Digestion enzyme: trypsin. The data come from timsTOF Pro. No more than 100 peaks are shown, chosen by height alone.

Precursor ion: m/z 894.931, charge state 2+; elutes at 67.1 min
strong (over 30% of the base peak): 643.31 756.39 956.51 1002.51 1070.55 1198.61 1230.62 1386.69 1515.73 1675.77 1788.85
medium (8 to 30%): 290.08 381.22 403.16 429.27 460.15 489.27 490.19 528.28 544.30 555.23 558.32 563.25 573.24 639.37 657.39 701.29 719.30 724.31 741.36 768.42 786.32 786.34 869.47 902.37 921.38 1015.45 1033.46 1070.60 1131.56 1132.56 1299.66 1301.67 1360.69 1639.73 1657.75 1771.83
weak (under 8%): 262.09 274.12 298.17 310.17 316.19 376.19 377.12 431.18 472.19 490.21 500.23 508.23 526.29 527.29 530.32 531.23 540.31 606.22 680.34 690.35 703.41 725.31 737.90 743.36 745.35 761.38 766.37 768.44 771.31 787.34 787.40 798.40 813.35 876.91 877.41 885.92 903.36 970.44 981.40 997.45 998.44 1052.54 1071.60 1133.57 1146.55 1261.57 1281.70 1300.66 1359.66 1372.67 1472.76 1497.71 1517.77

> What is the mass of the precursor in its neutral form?
Applying (m/z − 1.00728) × 2 yields 1787.847 Da.

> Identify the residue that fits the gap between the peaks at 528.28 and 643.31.
Taking the difference yields 115.03, in agreement with aspartate (D), residue mass 115.03.

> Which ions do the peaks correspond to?
y2 (310.17) | y3 (381.22) | y4 (528.28) | y5 (643.31) | y6 (756.39) | y7 (869.47) | y8 (956.51) | y9 (1070.55) | y10 (1198.61) | y11 (1299.66) | y12 (1386.69) | y13 (1515.73) | y14 (1675.77) | b2 (274.12) | b3 (403.16) | b4 (490.19) | b6 (719.30) | b9 (1033.46) | b10 (1146.55) | b11 (1261.57) | y9-H2O (1052.54) | y13-H2O (1497.71) | y14-H2O (1657.75) | b4-H2O (472.19) | b5-H2O (573.24) | b6-H2O (701.29) | b8-H2O (902.37) | b8-NH3 (903.36) | b9-H2O (1015.45) | prec-H2O++ (885.92) | prec (1788.85) | C(cam)E-CO internal (262.09) | C(cam)E internal (290.08) | IDF internal (376.19) | C(cam)ES internal (377.12) | y11 iso1 (1300.66)

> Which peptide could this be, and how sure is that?
IC(cam)ESTQNSIIDFAYK
Est. probability: 0.99
Looks chimeric with: TITLEVEPSDTIENVK, 2+, precursor 894.47. Ions: b3 (316.19) | y4 (489.27) | b5 (558.32) | b6 (657.39) | y9 (1002.51) | y11 (1230.62) | y12 (1359.66)